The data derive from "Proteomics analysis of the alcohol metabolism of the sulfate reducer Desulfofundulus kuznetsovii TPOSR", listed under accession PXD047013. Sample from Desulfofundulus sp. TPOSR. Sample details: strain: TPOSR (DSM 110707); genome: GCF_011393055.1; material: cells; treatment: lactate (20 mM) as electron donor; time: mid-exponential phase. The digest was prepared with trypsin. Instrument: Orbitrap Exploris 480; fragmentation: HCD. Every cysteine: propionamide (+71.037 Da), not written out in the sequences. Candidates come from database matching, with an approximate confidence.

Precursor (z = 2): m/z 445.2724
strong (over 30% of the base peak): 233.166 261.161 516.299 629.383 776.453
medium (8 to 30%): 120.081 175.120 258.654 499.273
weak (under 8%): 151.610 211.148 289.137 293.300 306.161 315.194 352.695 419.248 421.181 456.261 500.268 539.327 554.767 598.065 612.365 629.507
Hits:
1) IFLPLMR, probability 0.99
Molecular formula: C43H72N10O8S
Calculated monoisotopic mass: 888.5255 Da
Error: +5.3 ppm
Matched intensity: 89%
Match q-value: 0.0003
Protein match: 4-hydroxy-3-polyprenylbenzoate decarboxylase (SAMN02745219_02523, A0A1M6J693)
Protein positions: 328-334
Precursor neutral mass: 888.530 Da
Fragment assignments: 175.120: y1 | 306.161: y2 | 419.248: y3 | 516.299: y4 | 258.654: y4^2 | 629.383: y5 | 315.194: y5^2 | 776.453: y6 | 261.161: b2 | 289.137: y2-NH3 | 499.273: y4-NH3 | 233.166: a2 | 120.081: imm. F